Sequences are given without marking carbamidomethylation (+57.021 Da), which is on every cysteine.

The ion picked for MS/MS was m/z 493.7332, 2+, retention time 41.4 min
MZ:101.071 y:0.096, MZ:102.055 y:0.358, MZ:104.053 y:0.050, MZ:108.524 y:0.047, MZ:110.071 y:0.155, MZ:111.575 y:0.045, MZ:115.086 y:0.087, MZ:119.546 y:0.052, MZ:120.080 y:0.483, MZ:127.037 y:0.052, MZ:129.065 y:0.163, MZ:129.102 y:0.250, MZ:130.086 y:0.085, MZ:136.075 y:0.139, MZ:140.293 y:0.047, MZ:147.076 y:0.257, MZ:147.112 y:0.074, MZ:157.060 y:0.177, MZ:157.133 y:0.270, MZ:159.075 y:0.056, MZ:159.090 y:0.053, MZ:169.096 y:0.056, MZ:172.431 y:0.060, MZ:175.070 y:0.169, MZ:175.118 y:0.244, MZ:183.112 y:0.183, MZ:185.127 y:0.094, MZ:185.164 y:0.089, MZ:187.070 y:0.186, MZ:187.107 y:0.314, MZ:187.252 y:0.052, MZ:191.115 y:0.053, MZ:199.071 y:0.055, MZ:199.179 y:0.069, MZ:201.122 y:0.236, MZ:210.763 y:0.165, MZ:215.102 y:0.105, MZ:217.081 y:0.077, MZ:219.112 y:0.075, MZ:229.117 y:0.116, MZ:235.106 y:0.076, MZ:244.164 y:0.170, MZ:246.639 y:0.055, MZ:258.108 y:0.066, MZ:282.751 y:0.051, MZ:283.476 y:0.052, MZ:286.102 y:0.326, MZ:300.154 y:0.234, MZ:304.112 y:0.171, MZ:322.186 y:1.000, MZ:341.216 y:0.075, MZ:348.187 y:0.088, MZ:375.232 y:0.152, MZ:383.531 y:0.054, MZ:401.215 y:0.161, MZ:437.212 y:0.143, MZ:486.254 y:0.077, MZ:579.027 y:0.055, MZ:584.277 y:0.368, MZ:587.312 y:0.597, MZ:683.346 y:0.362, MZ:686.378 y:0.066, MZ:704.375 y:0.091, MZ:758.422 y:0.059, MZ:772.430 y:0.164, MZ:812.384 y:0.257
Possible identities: {"SSEVFDFR": 0.99}
Calculated mass: 985.4505 Da
Backbone bonds with an ion: 6 of 7
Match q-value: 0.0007
Source protein: Glutathione hydrolase 1 proenzyme-like (LOC116287880, A0A6P8H4U7)
Precursor neutral mass: 985.452 Da
Residues whose order the peaks leave open: none
What each peak is: 322.186 y2, 120.080 imm. F, 584.277 y4, 683.346 y5, 102.055 imm. E, 286.102 b3-H2O, 147.076 a2, 812.384 y6, 175.118 y1, 157.060 b2-H2O, 304.112 b3, 175.070 b2, 437.212 y3

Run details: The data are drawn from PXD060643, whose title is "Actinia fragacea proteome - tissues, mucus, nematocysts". The biological material was derived from Actinia fragacea. The sample: extract: SDT buffer protein extract, trypsin digest. The digesting enzyme was trypsin. Mass spectrometer used: Q Exactive HF.